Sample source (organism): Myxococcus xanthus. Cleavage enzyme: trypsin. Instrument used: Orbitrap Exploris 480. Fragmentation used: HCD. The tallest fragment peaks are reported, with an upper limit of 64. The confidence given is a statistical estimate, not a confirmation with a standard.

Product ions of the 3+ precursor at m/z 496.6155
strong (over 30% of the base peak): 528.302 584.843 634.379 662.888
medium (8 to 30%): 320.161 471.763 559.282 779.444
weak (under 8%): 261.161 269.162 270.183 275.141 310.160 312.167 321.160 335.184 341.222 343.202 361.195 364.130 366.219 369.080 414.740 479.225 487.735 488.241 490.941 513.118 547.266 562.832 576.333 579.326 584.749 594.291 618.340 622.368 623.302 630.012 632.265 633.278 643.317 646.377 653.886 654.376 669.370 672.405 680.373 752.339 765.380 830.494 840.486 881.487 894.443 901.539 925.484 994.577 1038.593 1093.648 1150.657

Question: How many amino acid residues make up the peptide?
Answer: Length: 13 residues.

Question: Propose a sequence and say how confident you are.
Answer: YGVILNLRPTADR
Confidence in the match: 0.99

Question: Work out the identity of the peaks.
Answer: 270.18 is internal GVI | 320.16 is b3 | 414.74 is y7++ | 471.76 is y8++ | 490.94 is parent-NH3+++ | 528.30 is y9++ | 559.28 is y5 | 576.33 is y10-NH3++ | 584.84 is y10++ | 634.38 is y11++ | 653.89 is y12-H2O++ | 654.38 is y12-NH3++ | 662.89 is y12++ | 925.48 is y8-NH3

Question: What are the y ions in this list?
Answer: y5, y7, y8, y9, y10, y11 and y12.

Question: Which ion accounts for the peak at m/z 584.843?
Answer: The annotation at m/z 584.843 is y10++, which stands for the last 10 residues (ILNLRPTADR), charge 2+.

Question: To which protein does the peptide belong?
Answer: BON domain-containing protein (HNV28_29330, A0A4Y6C910), residues 339 to 351; the same sequence is also encoded elsewhere (other genes: 1).

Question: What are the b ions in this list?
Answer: b3.